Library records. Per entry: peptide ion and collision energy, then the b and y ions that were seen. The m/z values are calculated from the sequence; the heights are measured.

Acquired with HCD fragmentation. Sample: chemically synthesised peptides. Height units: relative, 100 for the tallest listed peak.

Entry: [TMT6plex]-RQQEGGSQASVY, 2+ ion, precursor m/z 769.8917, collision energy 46
pic 182.0812 / 24 = y1
pic 281.1496 / 7 = y2
pic 386.2713 / 20 = b1
pic 443.2406 / 16 = b6^2
pic 486.7567 / 31 = b7^2
pic 514.3299 / 24 = b2
pic 550.7859 / 100 = b8^2
pic 586.3045 / 14 = b9^2
pic 642.3885 / 7 = b3
pic 771.4311 / 19 = b4
pic 828.4525 / 8 = b5
pic 885.4740 / 18 = b6
pic 972.5060 / 54 = b7
pic 1100.5646 / 21 = b8
pic 1171.6017 / 7 = b9
pic 1258.6338 / 5 = b10

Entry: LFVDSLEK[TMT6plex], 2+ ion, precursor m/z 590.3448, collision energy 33
pic 261.1598 / 100 = b2
pic 353.2209 / 2 = y4^2
pic 360.2282 / 8 = b3
pic 376.2757 / 45 = y1
pic 460.2685 / 3 = y6^2
pic 475.2551 / 8 = b4
pic 505.3183 / 92 = y2
pic 533.8027 / 1 = y7^2
pic 562.2871 / 4 = b5
pic 618.4024 / 35 = y3
pic 705.4344 / 54 = y4
pic 820.4614 / 90 = y5
pic 919.5298 / 57 = y6
pic 1066.5981 / 2 = y7

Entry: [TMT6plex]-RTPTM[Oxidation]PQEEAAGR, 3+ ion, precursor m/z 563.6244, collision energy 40
pic 175.1190 / 41 = y1
pic 193.6393 / 10 = b1^2
pic 232.1404 / 11 = y2
pic 244.1631 / 10 = b2^2
pic 303.1775 / 16 = y3
pic 343.2133 / 27 = b4^2
pic 374.2146 / 58 = y4
pic 386.2713 / 10 = b1
pic 416.7310 / 12 = b5^2
pic 429.2092 / 30 = y8^2
pic 465.2574 / 2 = b6^2
pic 487.3190 / 3 = b2
pic 503.2572 / 55 = y5
pic 529.2867 / 8 = b7^2
pic 584.3718 / 2 = b3
pic 593.8080 / 14 = b8^2
pic 632.2998 / 74 = y6
pic 658.3293 / 17 = b9^2
pic 685.4194 / 13 = b4
pic 693.8479 / 9 = b10^2
pic 729.3665 / 1 = b11^2
pic 757.8772 / 2 = b12^2
pic 760.3584 / 40 = y7
pic 832.4548 / 4 = b5
pic 857.4112 / 100 = y8
pic 1105.4943 / 1 = y10